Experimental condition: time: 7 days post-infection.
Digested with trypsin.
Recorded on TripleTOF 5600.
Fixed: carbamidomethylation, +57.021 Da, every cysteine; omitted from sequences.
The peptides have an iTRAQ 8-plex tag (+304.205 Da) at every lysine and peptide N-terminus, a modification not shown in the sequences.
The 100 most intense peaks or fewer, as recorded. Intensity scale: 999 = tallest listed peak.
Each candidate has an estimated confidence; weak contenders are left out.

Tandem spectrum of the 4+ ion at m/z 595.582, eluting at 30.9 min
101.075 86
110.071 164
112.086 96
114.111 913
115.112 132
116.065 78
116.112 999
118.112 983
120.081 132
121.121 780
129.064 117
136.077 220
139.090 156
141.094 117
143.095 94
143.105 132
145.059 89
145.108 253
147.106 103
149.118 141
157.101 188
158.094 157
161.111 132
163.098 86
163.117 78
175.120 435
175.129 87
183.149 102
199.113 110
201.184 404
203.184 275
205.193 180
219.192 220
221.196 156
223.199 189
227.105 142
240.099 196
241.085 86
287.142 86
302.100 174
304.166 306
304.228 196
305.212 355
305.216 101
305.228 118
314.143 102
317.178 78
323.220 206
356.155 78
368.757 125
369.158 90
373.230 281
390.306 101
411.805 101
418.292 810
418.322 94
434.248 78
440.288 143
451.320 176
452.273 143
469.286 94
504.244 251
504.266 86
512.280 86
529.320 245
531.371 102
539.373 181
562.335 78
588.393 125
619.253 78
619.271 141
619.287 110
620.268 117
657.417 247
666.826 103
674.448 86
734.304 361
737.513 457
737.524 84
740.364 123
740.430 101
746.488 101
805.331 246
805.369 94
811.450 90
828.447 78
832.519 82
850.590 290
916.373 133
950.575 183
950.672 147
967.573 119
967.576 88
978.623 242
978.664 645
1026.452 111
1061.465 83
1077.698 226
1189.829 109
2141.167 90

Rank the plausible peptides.
KIQVLQQQADDAEER, probability 0.99

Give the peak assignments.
{"112.086": "immonium R-NH3", "114.111": "reporter ion", "115.112": "reporter ion", "116.112": "reporter ion", "118.112": "reporter ion", "121.121": "reporter ion", "158.094": "y1-NH3", "175.120": "y1", "287.142": "y2-NH3", "302.100": "ADD internal", "304.166": "y2", "305.216": "whole tag", "504.244": "y4", "539.373": "b4++", "619.271": "y5", "734.304": "y6", "737.513": "b1", "805.331": "y7", "850.590": "b2", "916.373": "y8-NH3", "950.672": "a3", "978.664": "b3", "1061.465": "y9"}

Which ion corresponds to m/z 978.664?
Assignment for m/z 978.664: b3, i.e. the first 3 residues (KIQ), charge 1+.

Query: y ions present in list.
y1, y2, y4, y5, y6, y7 and y9.